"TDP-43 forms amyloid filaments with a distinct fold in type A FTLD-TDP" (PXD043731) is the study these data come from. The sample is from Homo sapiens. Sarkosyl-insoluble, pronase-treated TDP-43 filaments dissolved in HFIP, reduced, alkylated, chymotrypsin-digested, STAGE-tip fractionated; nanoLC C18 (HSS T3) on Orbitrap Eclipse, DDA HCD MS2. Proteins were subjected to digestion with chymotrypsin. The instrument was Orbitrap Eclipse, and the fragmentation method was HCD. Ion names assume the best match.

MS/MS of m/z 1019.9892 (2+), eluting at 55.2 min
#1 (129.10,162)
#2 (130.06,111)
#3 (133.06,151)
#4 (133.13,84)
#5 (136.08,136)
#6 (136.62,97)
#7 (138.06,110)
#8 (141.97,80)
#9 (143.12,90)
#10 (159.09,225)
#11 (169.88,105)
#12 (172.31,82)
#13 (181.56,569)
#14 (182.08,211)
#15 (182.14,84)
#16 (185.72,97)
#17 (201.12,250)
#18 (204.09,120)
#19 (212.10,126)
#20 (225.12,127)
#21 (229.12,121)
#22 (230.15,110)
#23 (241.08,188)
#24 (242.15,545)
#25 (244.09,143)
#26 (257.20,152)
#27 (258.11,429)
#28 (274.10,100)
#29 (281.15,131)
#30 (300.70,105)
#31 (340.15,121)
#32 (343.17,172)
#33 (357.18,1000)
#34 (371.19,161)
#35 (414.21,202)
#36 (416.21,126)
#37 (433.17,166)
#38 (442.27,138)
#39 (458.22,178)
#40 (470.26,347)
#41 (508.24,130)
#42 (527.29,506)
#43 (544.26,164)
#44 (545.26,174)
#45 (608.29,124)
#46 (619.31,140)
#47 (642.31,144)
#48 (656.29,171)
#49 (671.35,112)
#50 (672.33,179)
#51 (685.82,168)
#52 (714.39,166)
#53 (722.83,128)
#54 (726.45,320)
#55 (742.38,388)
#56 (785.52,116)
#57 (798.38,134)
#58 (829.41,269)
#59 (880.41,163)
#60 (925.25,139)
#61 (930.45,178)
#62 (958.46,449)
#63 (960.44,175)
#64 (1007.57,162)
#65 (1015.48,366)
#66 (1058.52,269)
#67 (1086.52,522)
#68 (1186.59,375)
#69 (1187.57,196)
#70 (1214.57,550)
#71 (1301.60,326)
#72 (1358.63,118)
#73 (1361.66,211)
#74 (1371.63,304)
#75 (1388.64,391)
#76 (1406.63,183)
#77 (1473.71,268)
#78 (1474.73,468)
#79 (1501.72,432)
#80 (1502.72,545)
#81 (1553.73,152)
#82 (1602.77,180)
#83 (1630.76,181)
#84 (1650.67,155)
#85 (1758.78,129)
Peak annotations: QEV internal at 357.18; b_13 at 1214.57; AIG internal at 242.15; b_16+i at 1502.72; b_12 at 1086.52; b_5 at 527.29; b_10 at 958.46; b_16 at 1501.72; EGA internal at 258.11; b_15 at 1388.64; b_8 at 742.38; a_13 at 1186.59; b_11 at 1015.48; LQEV internal at 470.26; b_14 at 1301.60; b_15-17 at 1371.63; b_9 at 829.41; a_12 at 1058.52; y_1 at 182.08; b_4 at 414.21; SLQE internal at 458.22; b_3 at 343.17; b_15-18^2 at 685.82; a_8 at 714.39; LQE internal at 371.19; b_14-18^2 at 642.31; immonium Y at 136.08; y_2 at 281.15; b_11^2 at 508.24; QSSL internal at 416.21; b_7 at 671.35; SEG internal at 274.10
Best candidate: DARAIGSASEGAQSSLQEVY
Estimated probability: 0.99
PTMs: none; Precursor error: +1.7 ppm; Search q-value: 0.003; Species: Homo sapiens; Neutral mass: 2037.964 Da; Stretches of unproven order: D1-R3, G6-S7, Q17-E18